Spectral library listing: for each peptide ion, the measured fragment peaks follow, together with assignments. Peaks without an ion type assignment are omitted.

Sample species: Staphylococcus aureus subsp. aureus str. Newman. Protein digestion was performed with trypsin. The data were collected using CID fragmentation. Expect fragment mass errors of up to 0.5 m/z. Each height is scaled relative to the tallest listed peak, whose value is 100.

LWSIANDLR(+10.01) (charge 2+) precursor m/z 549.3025
272.19, 9 a2
298.21, 9 y2
300.17, 26 b2
369.24, 3 b3-H2O
387.25, 5 b3
472.37, 2 a4
482.34, 8 b4-H2O
483.39, 1 b4-H2O 13C
492.87, 7 y8^2+
527.35, 10 y4
540.28, 50 precursor-H2O^2+
598.39, 26 y5
711.49, 12 y6
780.52, 5 y7-H2O
782.43, 3 b7-H2O
798.56, 100 y7
800.42, 7 b7
Match probability: 0.99

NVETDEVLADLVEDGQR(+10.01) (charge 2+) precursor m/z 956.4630
370.32, 12 y3
596.45, 7 y5-H2O
614.33, 61 y5
670.42, 9 b6-H2O
688.45, 6 b6
713.50, 51 y6
769.50, 15 b7-H2O
770.48, 17 b7-NH3
787.53, 29 b7
826.54, 31 y7
841.16, 13 y15-H2O^2+
850.16, 6 y15^2+
883.49, 22 b8-NH3
900.58, 28 b8
923.66, 10 y8-H2O
941.55, 100 y8
971.44, 11 b9
1012.65, 85 y9
1086.51, 20 b10
1125.72, 91 y10
1182.70, 9 b11-NH3
1199.66, 33 b11
1200.54, 6 b11 13C
1224.82, 23 y11
1280.80, 9 b12-H2O
1298.86, 34 b12
1353.95, 10 y12
1427.70, 13 b13
1542.86, 11 b14
1698.96, 8 y15
Match probability: 0.99

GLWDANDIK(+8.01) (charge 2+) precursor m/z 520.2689
159.02, 3 immonium W
171.08, 4 b2
268.19, 4 y2
339.14, 2 b3-H2O
357.24, 7 b3
383.32, 3 y3
426.66, 16 y7-H2O^2+ or y7-NH3^2+
435.20, 100 y7^2+
472.32, 4 b4
491.76, 2 y8^2+
497.43, 8 y4
498.30, 2 y4 13C
511.14, 12 precursor-H2O^2+
543.26, 4 b5
568.34, 11 y5
683.39, 40 y6
772.38, 5 b7
868.56, 9 b8-NH3
869.50, 48 y7
885.49, 3 b8
Match probability: 0.99

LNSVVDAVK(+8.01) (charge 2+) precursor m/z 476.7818
155.24, 1 y1
211.23, 4 b2-NH3
228.16, 11 b2
297.28, 1 b3-H2O
315.22, 3 b3
325.30, 1 y3
396.27, 3 b4-H2O
397.30, 5 b4-NH3
414.36, 2 b4
440.37, 4 y4
467.88, 100 precursor-H2O^2+
539.42, 21 y5
638.52, 9 y6
707.57, 7 y7-H2O
725.58, 43 y7
798.58, 2 b8
839.61, 5 y8
Match probability: 0.99